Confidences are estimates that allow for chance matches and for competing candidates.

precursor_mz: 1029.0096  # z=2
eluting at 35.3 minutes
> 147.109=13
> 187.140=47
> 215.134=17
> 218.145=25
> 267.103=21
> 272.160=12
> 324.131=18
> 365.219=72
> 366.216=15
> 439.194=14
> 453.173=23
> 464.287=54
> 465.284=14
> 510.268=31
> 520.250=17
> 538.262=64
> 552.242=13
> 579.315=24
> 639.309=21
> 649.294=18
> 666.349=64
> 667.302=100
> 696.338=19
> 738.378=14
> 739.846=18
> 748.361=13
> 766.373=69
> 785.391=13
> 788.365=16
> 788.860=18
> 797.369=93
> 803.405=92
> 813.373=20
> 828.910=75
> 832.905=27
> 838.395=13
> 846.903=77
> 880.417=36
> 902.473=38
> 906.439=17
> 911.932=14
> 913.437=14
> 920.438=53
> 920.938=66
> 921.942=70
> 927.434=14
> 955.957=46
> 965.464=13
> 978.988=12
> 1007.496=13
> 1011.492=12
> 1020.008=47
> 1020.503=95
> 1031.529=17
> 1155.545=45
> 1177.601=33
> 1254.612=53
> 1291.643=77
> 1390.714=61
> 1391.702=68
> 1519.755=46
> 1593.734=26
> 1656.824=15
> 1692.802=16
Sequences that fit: {"TIGEHEVNFQVHSDVFAK": "99%"}
Elemental formula: C92H137N25O29
Error: +1.6 ppm
Matched intensity: 87%
Protein's organism: Photorhabdus laumondii
Explained peaks:
365.22 y3
464.29 y4
579.32 y5
666.35 y6
803.41 y7
902.47 y8
1177.60 y10
1291.64 y11
1390.71 y12
1519.76 y13
1656.82 y14
828.91 y14++
921.94 y16++
272.16 b3
538.26 b5
667.30 b6
766.37 b7
880.42 b8
1155.55 b10
1254.61 b11
696.34 b12++
1593.73 b14
797.37 b14++
1692.80 b15
846.90 b15++
920.44 b16++
955.96 b17++
785.39 y7-H2O
913.44 y16-NH3++
520.25 b5-H2O
649.29 b6-H2O
748.36 b7-H2O
788.37 b14-H2O++
788.86 b14-NH3++
838.40 b15-NH3++
911.93 b16-NH3++
510.27 a5
639.31 a6
738.38 a7
1020.01 parent-H2O++
1020.50 parent-NH3++
324.13 int. GEH
439.19 int. VHSD
453.17 int. GEHE
366.22 y3 isotope
465.28 y4 isotope
920.94 b16++ isotope
1391.70 y12 isotope

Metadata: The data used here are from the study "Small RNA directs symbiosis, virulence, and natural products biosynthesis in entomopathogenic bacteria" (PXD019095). The specimen is from Photorhabdus laumondii. Digestion enzyme: trypsin. Acquired on Q Exactive.